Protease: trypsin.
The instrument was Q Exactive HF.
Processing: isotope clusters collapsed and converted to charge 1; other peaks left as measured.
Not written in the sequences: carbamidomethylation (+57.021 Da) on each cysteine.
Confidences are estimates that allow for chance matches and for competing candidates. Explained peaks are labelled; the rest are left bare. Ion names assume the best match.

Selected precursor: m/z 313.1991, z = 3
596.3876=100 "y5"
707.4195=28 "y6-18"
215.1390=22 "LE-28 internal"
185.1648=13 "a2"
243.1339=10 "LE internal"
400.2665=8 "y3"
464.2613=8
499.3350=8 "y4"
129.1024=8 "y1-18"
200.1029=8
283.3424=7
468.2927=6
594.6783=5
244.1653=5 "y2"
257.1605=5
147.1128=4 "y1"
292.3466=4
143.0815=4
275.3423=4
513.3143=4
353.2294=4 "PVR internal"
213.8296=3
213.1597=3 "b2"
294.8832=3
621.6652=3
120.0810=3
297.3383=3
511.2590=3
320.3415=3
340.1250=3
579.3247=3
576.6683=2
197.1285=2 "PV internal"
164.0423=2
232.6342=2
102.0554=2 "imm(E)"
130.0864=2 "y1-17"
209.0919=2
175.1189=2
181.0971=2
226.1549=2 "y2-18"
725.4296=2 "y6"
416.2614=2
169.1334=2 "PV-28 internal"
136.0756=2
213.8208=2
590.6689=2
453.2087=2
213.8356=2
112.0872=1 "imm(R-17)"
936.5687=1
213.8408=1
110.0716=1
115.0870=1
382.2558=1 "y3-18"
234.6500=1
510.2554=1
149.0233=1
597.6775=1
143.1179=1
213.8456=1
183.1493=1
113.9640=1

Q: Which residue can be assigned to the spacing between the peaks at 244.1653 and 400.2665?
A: Delta = 156.1012; match: arginine (R) (residue mass 156.1011).

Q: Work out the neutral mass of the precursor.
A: 936.575 Da, found by subtracting 1.00728 from the m/z and multiplying the difference by 3.

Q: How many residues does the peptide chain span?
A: 8 residues.

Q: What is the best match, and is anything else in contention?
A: VLEPVRPK (0.99)

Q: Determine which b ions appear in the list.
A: b2.

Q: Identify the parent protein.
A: 2-aminoethanethiol dioxygenase (ADO, Q96SZ5), residues 225 to 232.

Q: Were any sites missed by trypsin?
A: No.

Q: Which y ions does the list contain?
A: y1, y2, y3, y4, y5 and y6.